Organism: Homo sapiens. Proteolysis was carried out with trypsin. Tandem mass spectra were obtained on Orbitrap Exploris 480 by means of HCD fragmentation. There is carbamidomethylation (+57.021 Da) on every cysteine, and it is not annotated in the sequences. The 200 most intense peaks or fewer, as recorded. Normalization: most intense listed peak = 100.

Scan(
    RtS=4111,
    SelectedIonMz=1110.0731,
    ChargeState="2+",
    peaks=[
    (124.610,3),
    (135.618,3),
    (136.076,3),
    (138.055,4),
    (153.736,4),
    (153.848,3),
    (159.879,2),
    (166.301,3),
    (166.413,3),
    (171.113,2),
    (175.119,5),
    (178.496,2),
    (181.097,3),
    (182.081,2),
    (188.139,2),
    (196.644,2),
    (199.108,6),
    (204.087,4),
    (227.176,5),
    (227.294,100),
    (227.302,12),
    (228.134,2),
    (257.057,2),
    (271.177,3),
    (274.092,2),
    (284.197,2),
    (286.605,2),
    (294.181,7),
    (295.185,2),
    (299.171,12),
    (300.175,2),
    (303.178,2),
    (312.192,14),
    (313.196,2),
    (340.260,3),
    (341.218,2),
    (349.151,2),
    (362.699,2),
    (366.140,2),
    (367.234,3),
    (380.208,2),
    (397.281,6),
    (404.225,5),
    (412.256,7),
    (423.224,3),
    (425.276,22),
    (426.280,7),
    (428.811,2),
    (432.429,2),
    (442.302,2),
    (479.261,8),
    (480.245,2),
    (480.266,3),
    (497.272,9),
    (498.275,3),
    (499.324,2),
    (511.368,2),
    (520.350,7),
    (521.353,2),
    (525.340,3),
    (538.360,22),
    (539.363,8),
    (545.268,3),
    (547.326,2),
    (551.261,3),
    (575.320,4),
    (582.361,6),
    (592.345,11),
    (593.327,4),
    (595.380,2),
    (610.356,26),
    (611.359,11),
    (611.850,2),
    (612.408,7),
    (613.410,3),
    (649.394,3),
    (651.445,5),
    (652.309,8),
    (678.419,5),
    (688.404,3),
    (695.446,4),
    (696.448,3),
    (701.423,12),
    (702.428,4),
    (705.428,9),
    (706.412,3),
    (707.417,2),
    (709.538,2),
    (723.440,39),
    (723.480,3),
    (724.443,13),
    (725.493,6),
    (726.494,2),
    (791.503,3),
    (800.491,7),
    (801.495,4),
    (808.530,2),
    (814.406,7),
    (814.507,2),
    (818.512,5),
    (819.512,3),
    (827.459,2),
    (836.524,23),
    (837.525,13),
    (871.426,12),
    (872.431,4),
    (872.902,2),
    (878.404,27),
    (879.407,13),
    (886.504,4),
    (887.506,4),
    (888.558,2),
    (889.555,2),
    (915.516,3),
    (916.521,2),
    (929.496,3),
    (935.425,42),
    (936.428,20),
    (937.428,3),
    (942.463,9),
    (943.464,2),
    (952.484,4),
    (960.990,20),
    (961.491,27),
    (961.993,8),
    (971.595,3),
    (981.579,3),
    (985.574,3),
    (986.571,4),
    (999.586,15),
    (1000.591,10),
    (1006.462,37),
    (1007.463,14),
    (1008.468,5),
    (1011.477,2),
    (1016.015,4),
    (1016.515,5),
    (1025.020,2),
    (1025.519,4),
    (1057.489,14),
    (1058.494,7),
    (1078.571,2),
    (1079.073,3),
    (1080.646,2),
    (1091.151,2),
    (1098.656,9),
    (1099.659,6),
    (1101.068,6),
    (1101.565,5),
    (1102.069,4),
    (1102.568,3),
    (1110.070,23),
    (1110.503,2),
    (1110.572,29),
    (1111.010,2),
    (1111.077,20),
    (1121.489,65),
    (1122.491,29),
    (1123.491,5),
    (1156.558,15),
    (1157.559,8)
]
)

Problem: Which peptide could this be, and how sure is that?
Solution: IGQPTLLLYVDAGPETM[+15.9949]TQR
Estimated probability: 0.99

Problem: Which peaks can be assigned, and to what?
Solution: 175.119 (y1), 303.178 (y2), 404.225 (y3), 551.261 (y4), 652.309 (y5), 878.404 (y7), 935.425 (y8), 1006.462 (y9), 1121.489 (y10), 960.990 (y17²⁺), 1025.020 (y18²⁺), 171.113 (b2), 299.171 (b3), 497.272 (b5), 610.356 (b6), 723.440 (b7), 836.524 (b8), 999.586 (b9), 1098.656 (b10), 814.406 (y7-CH4SO), 871.426 (y8-CH4SO), 942.463 (y9-CH4SO), 1057.489 (y10-CH4SO), 1156.558 (y11-CH4SO), 952.484 (y17-NH3²⁺), 1016.015 (y18-H2O²⁺), 1016.515 (y18-NH3²⁺), 479.261 (b5-H2O), 480.245 (b5-NH3), 592.345 (b6-H2O), 593.327 (b6-NH3), 705.428 (b7-H2O), 706.412 (b7-NH3), 818.512 (b8-H2O), 981.579 (b9-H2O), 1080.646 (b10-H2O), 271.177 (a3), 582.361 (a6), 695.446 (a7), 808.530 (a8), 971.595 (a9), 1101.068 (parent-H2O²⁺), 1110.070 (parent²⁺), 181.097 (int(PT-H2O)), 199.108 (int(PT)), 227.176 (int(LL)), 294.181 (int(PTL-H2O)), 312.192 (int(PTL)), 340.260 (int(LLL)), 425.276 (int(PTLL)), 538.360 (int(PTLLL)), 701.423 (int(PTLLLY)), 136.076 (imm. Y), 295.185 (int(PTL-H2O) 13C), 300.175 (b3 13C), 313.196 (int(PTL) 13C), 426.280 (int(PTLL) 13C), 480.266 (b5-H2O 13C), 498.275 (b5 13C), 539.363 (int(PTLLL) 13C), 611.359 (b6 13C), 696.448 (a7 13C), 702.428 (int(PTLLLY) 13C), 707.417 (b7-NH3 13C), 724.443 (b7 13C), 819.512 (b8-H2O 13C), 837.525 (b8 13C), 872.431 (y8-CH4SO 13C), 879.407 (y7 13C), 936.428 (y8 13C), 937.428 (y8 13C2), 943.464 (y9-CH4SO 13C), 961.491 (y17²⁺ 13C), 961.993 (y17²⁺ 13C2), 1000.591 (b9 13C), 1007.463 (y9 13C), 1008.468 (y9 13C2), 1025.519 (y18²⁺ 13C), 1058.494 (y10-CH4SO 13C), 1099.659 (b10 13C), 1101.565 (parent-H2O²⁺ 13C), 1102.069 (parent-H2O²⁺ 13C2), 1102.568 (parent-H2O²⁺ 13C3), 1110.572 (parent²⁺ 13C), 1111.077 (parent²⁺ 13C2), 1122.491 (y10 13C), 1123.491 (y10 13C2), 1157.559 (y11-CH4SO 13C)

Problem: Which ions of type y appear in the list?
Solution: y1, y2, y3, y4, y5, y7, y8, y9, y10, y17 and y18.